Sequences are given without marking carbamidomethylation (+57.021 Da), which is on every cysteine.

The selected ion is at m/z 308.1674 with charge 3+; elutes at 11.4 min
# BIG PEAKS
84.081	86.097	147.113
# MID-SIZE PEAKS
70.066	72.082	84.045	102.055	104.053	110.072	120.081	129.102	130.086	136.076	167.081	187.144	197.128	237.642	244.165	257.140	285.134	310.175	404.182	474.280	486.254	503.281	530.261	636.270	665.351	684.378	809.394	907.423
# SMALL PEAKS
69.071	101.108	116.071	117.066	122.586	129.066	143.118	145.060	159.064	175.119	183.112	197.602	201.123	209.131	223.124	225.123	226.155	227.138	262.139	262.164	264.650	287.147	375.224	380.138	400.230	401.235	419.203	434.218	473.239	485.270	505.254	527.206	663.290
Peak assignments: 147.113: y1 +K, 244.165: y2 +P, 122.586: y2²⁺, 264.650: y4²⁺ +FH, 665.351: y5 +H, 129.102: y1-H2O, 130.086: y1-NH3, 226.155: y2-H2O, 227.138: y2-NH3, 70.066: imm(P), 72.082: imm(V), 84.081: imm(K-NH3), 101.108: imm(K), 110.072: imm(H), 120.081: imm(F)
Best hit: TGVHFHPK, 98%
Modifications: none | Formula: C43H63N13O10 | Precursor mass error: -1.9 ppm | Matched intensity: 32% | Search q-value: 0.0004 | Observed mass: 921.480 Da | Residues the ladder does not order: T1-V3, F5-H6

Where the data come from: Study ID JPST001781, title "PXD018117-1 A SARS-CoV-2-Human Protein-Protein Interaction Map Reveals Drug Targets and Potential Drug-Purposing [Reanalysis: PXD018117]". Protease used: trypsin. Mass spectrometer: Q Exactive Plus.